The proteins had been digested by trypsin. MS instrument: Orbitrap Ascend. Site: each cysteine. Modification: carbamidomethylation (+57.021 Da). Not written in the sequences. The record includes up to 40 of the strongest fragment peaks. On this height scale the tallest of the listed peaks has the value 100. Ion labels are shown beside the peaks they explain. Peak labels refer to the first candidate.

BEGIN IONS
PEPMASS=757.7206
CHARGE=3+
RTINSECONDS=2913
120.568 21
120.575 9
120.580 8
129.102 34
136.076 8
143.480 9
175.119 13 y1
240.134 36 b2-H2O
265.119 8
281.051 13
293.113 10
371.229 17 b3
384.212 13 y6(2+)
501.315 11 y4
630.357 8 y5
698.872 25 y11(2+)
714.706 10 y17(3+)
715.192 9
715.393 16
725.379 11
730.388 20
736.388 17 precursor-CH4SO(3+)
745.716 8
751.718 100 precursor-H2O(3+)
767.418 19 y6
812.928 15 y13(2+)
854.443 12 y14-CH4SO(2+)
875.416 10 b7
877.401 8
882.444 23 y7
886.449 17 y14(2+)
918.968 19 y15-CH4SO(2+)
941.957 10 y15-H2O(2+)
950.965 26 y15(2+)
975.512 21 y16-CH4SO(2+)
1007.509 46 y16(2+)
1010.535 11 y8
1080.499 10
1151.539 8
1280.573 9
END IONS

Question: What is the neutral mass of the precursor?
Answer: Take the m/z, subtract 1.00728, multiply what remains by 3, and you get 2270.140 Da.

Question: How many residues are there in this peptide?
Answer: Number of residues: 18.

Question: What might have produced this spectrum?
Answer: EKIEM(+15.99)LDLCLKDHEVNIR (0.99)